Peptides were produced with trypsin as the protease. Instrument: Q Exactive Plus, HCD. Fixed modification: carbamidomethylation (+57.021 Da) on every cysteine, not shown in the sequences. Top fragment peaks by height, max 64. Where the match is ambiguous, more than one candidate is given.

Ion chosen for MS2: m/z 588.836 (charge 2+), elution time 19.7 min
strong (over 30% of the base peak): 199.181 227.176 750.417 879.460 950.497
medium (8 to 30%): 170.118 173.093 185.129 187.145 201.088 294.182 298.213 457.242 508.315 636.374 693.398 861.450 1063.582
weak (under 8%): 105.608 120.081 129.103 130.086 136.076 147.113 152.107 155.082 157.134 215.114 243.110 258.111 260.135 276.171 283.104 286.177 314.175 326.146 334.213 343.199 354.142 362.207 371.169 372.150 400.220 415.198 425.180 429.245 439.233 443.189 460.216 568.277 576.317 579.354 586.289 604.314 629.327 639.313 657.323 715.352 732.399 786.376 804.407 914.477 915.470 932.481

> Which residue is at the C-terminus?
Lysine (K).

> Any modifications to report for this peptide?
Yes, the peptide is modified: hydroxyisobutyrylation on K9.

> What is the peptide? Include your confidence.
  ILAEGGGAK(hib)FK (strong, 90%)

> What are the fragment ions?
199.181 -> a2; 950.497 -> y9; 750.417 -> y7; 227.176 -> b2; 879.460 -> y8; 508.315 -> y3; 294.182 -> y2; 1063.582 -> y10; 693.398 -> y6; 173.093 -> AE-CO internal; 201.088 -> AE internal; 298.213 -> b3; 861.450 -> y8-H2O; 185.129 -> LA internal; 636.374 -> y5; 157.134 -> LA-CO internal; 579.354 -> y4; 147.113 -> y1; 343.199 -> GAK(hib) internal; 932.481 -> y9-H2O; 286.177 -> AK(hib) internal; 129.103 -> y1-H2O; 334.213 -> K(hib)F-CO internal; 243.110 -> GGGA internal; 400.220 -> GGAK(hib) internal; 258.111 -> AEG internal; 120.081 -> immonium F; 130.086 -> y1-NH3; 362.207 -> K(hib)F internal; 276.171 -> y2-H2O

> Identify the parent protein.
Elongation factor Tu, mitochondrial (Tufm, Q8BFR5), residues 80 to 90.

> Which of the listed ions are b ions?
b2 and b3.

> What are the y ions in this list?
y1, y2, y3, y4, y5, y6, y7, y8, y9 and y10.

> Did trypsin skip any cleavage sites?
No missed sites.